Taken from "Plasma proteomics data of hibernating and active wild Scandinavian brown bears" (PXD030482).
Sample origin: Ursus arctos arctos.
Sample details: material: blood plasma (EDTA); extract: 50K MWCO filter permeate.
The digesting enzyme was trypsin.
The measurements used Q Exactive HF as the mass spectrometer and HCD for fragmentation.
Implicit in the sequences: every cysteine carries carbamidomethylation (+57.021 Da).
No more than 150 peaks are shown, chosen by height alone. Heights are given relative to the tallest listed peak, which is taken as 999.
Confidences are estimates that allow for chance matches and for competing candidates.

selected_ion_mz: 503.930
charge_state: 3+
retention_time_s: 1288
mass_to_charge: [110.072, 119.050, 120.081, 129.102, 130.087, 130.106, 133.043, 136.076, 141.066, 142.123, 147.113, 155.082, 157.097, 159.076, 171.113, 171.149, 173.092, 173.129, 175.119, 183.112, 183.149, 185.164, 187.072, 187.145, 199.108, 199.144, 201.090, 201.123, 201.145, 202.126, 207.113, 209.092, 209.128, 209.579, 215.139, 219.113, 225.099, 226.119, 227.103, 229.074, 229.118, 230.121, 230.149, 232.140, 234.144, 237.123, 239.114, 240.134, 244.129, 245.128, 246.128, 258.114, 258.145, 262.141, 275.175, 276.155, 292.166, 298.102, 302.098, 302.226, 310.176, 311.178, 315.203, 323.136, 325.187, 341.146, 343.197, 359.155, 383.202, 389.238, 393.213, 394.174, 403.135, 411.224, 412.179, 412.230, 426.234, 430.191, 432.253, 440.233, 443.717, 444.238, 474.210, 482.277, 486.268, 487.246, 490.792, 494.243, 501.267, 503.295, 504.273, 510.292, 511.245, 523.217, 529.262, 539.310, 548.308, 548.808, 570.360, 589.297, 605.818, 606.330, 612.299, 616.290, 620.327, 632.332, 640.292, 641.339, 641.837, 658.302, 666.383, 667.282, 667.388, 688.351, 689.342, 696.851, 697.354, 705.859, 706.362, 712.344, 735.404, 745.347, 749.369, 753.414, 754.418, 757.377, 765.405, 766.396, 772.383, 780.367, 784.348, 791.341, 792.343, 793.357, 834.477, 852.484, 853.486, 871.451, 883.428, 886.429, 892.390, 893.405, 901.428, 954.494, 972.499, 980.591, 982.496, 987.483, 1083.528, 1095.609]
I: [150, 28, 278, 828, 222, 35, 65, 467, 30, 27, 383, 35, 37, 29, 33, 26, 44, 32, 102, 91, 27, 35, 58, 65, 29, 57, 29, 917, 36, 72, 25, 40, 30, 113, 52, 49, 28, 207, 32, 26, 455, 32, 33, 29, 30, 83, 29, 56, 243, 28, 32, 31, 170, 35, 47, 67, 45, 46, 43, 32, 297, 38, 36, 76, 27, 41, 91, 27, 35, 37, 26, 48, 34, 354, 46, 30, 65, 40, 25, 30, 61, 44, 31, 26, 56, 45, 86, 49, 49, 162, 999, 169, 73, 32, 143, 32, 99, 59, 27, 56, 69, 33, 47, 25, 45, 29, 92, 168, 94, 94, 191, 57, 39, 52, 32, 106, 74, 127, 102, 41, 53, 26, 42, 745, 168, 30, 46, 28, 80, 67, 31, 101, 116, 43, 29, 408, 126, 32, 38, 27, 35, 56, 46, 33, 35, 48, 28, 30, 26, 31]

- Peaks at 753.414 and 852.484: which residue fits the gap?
  The gap equals 99.070 and corresponds to valine (V), which has a residue mass of 99.068.

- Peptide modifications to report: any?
  Negative.

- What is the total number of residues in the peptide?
  Length: 14 residues.

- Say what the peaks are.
  129.102 = y(1)-18, 130.087 = y(1)-17, 130.106 = y(1)-18+i, 136.076 = Y immonium, 147.113 = y(1), 157.097 = GV internal, 159.076 = AD-28 internal, 171.149 = VV-28 internal, 187.072 = AD internal, 199.144 = VV internal, 201.123 = a(2), 202.126 = a(2)+i, 229.118 = b(2), 230.121 = b(2)+i, 244.129 = DK internal, 292.166 = y(2)-18, 302.098 = ADD internal, 310.176 = y(2), 311.178 = y(2)+i, 315.203 = KVS internal, 343.197 = DKV internal, 359.155 = DDK internal, 393.213 = y(3)-18, 411.224 = y(3), 412.230 = y(3)+i, 430.191 = ADDK internal, 482.277 = y(9)-17(2+), 490.792 = y(9)(2+), 510.292 = y(4), 548.308 = y(10)(2+), 548.808 = y(10)(2+)+i, 605.818 = y(11)(2+), 632.332 = y(12)-18(2+), 640.292 = b(6)-18, 641.339 = y(12)(2+), 641.837 = y(12)(2+)+i, 658.302 = b(6), 666.383 = y(6), 667.388 = y(6)+i, 696.851 = y(13)-18(2+), 697.354 = y(13)-18(2+)+i, 705.859 = y(13)(2+), 706.362 = y(13)(2+)+i, 735.404 = y(7)-18, 753.414 = y(7), 754.418 = y(7)+i, 757.377 = b(7), 834.477 = y(8)-18, 852.484 = y(8), 853.486 = y(8)+i, 901.428 = b(9), 1095.609 = y(10)

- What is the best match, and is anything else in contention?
  VEADDKVSGVVTYK - confident

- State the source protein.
  Ig mu chain C region (IGHM, A0A452RQZ0, Ursus americanus), residues 142 to 155; it is shared, with other genes numbering 1.

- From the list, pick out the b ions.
  b2, b6, b7 and b9.

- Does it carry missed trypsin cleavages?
  Uncut after K6; total 1.